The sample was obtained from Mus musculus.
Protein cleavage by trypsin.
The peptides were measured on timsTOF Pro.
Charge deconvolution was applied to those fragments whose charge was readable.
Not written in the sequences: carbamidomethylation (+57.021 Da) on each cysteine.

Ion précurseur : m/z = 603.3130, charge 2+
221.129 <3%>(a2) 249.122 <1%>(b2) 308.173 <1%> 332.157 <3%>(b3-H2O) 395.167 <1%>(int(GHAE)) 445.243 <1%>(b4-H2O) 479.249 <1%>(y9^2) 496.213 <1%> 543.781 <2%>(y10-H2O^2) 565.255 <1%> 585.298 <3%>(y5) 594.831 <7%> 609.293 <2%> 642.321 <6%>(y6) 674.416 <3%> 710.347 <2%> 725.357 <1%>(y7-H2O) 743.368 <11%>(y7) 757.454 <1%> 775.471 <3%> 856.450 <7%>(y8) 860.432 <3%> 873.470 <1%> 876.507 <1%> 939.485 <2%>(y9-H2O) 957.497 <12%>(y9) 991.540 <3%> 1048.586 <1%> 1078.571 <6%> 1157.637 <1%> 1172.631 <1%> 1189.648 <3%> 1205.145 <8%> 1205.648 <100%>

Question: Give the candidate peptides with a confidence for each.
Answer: TFTITGHAETK (confidence 0.99)

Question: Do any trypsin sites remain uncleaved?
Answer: Missed cleavages: none.

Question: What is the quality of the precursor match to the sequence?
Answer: By calculation the m/z is 603.3117, which means an error of +2.2 ppm.

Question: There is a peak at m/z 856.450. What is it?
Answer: The annotation at m/z 856.450 is y8, which stands for the last 8 residues (ITGHAETK), charge 1+.